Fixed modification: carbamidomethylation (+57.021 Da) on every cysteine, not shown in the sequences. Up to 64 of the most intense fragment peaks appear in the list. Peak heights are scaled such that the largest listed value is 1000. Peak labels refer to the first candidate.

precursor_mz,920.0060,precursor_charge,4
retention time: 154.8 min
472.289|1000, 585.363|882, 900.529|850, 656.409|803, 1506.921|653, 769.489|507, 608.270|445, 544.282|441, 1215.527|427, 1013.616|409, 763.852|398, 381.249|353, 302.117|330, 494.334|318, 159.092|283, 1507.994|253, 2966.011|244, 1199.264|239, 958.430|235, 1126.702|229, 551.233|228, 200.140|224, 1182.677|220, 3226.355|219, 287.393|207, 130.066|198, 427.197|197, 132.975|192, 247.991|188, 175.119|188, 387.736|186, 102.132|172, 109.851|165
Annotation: 175.119 -> y1 +R | 472.289 -> y4 +PSL | 585.363 -> y5 +L | 656.409 -> y6 +A | 769.489 -> y7 +I | 900.529 -> y8 +M | 1013.616 -> y9 +I | 1126.702 -> y10 +L | 958.430 -> b9 | 1215.527 -> b11 +QE | 608.270 -> b11(2+) | 763.852 -> b14-H2O(2+) | 381.249 -> internal LPAV | 494.334 -> internal PAVIL | 159.092 -> imm(W)
Rank 1: LTHTSTMDAQEVETIWTILPAVILIMIALPSLR (90%)
Modifications: none
Precursor error: -0.9 ppm
Explained intensity: 62%
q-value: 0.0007
From protein: Cytochrome c oxidase subunit 2 (Mtco2, P00405)
Protein positions: 50-82
Taxon: Mus musculus
Stretches of unproven order: L1-A9, Q10-E11, V12-I23, P30-L32

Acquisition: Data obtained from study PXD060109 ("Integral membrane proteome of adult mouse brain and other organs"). Taxonomy: Mus musculus. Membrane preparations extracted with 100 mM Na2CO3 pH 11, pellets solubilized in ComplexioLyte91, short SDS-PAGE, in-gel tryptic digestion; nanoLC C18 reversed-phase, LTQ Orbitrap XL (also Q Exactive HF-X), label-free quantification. Conditions of this sample: genotype: wild type; material: spleen; extract: integral membrane fraction (carbonate-extracted); time: adult. Protein cleavage by trypsin.